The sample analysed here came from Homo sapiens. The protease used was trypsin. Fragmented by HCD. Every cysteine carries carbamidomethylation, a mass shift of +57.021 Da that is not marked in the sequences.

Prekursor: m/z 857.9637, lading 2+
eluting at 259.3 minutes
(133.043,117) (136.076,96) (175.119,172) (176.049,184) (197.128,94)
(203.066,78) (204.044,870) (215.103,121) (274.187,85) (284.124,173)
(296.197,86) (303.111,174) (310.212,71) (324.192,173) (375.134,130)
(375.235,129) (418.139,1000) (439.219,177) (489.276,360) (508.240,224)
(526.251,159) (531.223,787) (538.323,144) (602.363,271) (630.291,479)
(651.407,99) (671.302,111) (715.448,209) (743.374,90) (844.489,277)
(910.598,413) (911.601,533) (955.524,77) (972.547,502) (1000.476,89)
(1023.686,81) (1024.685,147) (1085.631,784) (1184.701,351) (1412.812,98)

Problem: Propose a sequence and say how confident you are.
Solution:
1. (+43.01)-CVDLVIQELINTVR [0.99]

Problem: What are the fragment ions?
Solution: 133.04: C(cam) immonium; 175.12: y1; 176.05: a1; 204.04: b1; 215.10: int(VD); 274.19: y2; 303.11: b2; 375.24: y3; 418.14: b3; 489.28: y4; 531.22: b4; 602.36: y5; 630.29: b5; 715.45: y6; 743.37: b6; 844.49: y7; 955.52: y8-NH3; 972.55: y8; 1000.48: b8; 1085.63: y9; 1184.70: y10; 1412.81: y12

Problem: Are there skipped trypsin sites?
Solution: Missed cleavages: none.

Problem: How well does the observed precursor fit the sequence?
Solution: The deviation from the calculated m/z of 857.9615 is +2.6 ppm.

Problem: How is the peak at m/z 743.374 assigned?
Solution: Peak m/z 743.374 -> b6: the first 6 residues (CVDLVI), charge 1+.

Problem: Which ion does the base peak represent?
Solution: Peak at m/z 418.139, assigned b3: the first 3 residues (CVD), charge 1+.